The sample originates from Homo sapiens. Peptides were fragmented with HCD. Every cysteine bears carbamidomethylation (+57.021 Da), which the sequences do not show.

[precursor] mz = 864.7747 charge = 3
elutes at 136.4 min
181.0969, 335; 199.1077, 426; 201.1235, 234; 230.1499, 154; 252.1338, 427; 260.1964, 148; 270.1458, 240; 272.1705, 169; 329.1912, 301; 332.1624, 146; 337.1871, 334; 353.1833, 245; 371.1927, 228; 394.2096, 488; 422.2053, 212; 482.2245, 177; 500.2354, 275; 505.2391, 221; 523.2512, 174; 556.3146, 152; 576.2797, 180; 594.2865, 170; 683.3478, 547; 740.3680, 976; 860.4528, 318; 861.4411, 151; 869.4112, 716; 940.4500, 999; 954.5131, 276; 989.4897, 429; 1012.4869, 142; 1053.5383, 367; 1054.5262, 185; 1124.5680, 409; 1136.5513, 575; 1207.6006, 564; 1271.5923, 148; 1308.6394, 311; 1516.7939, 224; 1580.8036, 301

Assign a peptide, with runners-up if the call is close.
PTATEGPETKPVLM[Oxidation]ALAEGPGAEGPR [almost certain, 99%]

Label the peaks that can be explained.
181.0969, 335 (b2-H2O); 199.1077, 426 (b2); 201.1235, 234 (?); 230.1499, 154 (internal TK); 252.1338, 427 (b3-H2O); 260.1964, 148 (?); 270.1458, 240 (b3); 272.1705, 169 (y2); 329.1912, 301 (y3); 332.1624, 146 (internal LM[Oxidation]A); 337.1871, 334 (?); 353.1833, 245 (b4-H2O); 371.1927, 228 (b4); 394.2096, 488 (?); 422.2053, 212 (?); 482.2245, 177 (b5-H2O); 500.2354, 275 (b5); 505.2391, 221 (?); 523.2512, 174 (?); 556.3146, 152 (?); 576.2797, 180 (?); 594.2865, 170 (?); 683.3478, 547 (y7); 740.3680, 976 (y8); 860.4528, 318 (?); 861.4411, 151 (?); 869.4112, 716 (y9); 940.4500, 999 (y10); 954.5131, 276 (?); 989.4897, 429 (?); 1012.4869, 142 (b10); 1053.5383, 367 (y11); 1054.5262, 185 (?); 1124.5680, 409 (y12); 1136.5513, 575 (?); 1207.6006, 564 (y13-CH4SO); 1271.5923, 148 (y13); 1308.6394, 311 (?); 1516.7939, 224 (?); 1580.8036, 301 (y16)

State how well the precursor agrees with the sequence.
We calculate m/z 864.7706, so the error is +4.7 ppm.

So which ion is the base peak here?
m/z: 940.4500 | Ion: y10 | Description: the last 10 residues (AEGPGAEGPR), charge 1+

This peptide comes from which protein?
Transcription intermediary factor 1-beta (TRIM28, Q13263), residues 566 to 591.